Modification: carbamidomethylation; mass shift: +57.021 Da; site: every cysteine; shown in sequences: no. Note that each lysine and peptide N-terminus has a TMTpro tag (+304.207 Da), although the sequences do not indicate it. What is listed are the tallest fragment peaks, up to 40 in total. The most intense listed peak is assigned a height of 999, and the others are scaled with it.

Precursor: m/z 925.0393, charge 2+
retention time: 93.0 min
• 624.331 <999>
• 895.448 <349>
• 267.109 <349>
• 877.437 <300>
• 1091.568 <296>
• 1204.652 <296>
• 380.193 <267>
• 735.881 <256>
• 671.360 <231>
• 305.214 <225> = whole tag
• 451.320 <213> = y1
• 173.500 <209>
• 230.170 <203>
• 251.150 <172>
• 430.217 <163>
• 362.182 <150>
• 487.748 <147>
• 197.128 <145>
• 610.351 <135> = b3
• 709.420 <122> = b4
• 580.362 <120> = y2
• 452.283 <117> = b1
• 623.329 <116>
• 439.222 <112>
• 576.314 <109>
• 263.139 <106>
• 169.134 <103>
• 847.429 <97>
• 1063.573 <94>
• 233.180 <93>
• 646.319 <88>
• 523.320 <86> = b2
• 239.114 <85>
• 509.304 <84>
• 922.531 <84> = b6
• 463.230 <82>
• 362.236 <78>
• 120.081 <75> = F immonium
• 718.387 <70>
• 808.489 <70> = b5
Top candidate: FASVVNTFVEK
Confidence: good
Chemical formula: C74[13C]14H139N15[15N]4O23 | Calculated monoisotopic mass: 1848.0642 Da | Mass error: -0.1 ppm | Share of listed intensity explained: 18% | Protein match: Nudix hydrolase 15 (Nudt15, A0ABK0M5Z8) | Residues the ladder does not order: T7-V9

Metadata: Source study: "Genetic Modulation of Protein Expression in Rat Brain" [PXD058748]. The biological source of the sample is Rattus norvegicus. Experimental condition: material: whole brain. Digestion enzyme: trypsin. Tandem mass spectra were obtained on Orbitrap Fusion by means of HCD fragmentation.